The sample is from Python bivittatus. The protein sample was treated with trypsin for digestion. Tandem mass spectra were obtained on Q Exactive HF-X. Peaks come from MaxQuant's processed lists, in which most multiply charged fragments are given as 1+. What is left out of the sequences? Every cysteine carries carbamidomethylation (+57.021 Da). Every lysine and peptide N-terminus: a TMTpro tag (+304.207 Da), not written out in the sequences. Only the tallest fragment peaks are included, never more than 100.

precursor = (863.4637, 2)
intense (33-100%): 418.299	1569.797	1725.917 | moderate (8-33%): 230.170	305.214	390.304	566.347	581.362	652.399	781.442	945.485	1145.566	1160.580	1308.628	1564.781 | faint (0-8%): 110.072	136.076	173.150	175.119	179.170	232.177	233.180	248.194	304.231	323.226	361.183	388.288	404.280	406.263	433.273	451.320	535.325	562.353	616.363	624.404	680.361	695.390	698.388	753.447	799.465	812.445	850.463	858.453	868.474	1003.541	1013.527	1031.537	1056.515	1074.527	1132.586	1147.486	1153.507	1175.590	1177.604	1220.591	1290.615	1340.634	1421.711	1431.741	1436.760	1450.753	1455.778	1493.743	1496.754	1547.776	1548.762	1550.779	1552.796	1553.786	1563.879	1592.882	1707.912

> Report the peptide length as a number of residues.
The peptide is 9 residues long.

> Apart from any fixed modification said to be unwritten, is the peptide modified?
None to report.

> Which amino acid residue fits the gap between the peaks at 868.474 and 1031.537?
Taking the difference yields 163.063, in agreement with tyrosine (Y), residue mass 163.063.

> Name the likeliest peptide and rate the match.
#1 IYAESYEKD (0.99)

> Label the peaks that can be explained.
[(136.076, "immonium Y"), (305.214, "whole tag"), (390.304, "a(1)"), (418.299, "b(1)"), (566.347, "y(2)"), (581.362, "b(2)"), (624.404, "a(3)"), (652.399, "b(3)"), (695.390, "y(3)"), (753.447, "a(4)"), (781.442, "b(4)"), (812.445, "internal-SYEK"), (850.463, "b(5)-H2O"), (858.453, "y(4)"), (868.474, "b(5)"), (945.485, "y(5)"), (1003.541, "a(6)"), (1013.527, "b(6)-H2O"), (1031.537, "b(6)"), (1056.515, "y(6)-H2O"), (1074.527, "y(6)"), (1132.586, "a(7)"), (1145.566, "y(7)"), (1160.580, "b(7)"), (1290.615, "y(8)-H2O"), (1308.628, "y(8)"), (1592.882, "b(8)"), (1725.917, "precursor")]

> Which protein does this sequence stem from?
Phosphoglucomutase-like protein 5 (PGM5, A0A9F2WHC1), residues 521 to 529.

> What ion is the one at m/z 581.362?
m/z 581.362 is b(2): the first 2 residues (IY), charge 1+.

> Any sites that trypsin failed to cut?
n = 1; after K8.

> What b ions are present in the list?
b1, b2, b3, b4, b5, b6, b7 and b8.